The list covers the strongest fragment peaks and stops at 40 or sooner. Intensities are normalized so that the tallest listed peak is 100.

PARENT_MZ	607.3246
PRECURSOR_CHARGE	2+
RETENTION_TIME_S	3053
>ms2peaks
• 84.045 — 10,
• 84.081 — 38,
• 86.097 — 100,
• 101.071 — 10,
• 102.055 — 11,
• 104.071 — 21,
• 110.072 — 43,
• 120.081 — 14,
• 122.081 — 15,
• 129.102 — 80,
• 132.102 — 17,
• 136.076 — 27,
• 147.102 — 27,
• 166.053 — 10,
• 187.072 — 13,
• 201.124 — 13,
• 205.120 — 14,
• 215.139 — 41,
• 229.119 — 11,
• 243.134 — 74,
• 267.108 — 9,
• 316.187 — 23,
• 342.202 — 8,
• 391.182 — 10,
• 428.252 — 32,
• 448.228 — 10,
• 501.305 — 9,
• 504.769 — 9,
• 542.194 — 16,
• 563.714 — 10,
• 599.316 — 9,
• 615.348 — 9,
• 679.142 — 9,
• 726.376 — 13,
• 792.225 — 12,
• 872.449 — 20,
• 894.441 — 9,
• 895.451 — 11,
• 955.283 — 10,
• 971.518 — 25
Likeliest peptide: IEVEQNGKPSL
Confidence: high
Mods: none | Elemental formula: C52H88N14O19 | Monoisotopic mass: 1212.6350 Da | Error: -0.3 ppm | Matched intensity: 51% | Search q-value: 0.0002 | Order not shown by the fragments: I1-E2, E4-Q5, G7-K8, P9-S10
Matched peaks:
84.045  imm E-18
84.081  imm K-17
86.097  imm L/I
101.071  imm Q
102.055  imm E
132.102  y(1)
201.124  y(2)-18
215.139  a(2)
229.119  internal-EV
243.134  b(2)
316.187  y(3)
342.202  b(3)
501.305  y(5)
615.348  y(6)
726.376  y(7)-17
872.449  y(8)
971.518  y(9)

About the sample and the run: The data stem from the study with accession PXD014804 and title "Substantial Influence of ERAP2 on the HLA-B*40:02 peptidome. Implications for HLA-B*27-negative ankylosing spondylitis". Sample from Homo sapiens. Recorded for this sample: strain: HMy2.C1R transfected with HLA-B*40:02; material: B lymphoblastoid cells; extract: HLA class I-bound peptides (W6/32 immunoaffinity, acid elution). The samples were not digested with a protease. Spectra from Q Exactive, fragmentation method HCD.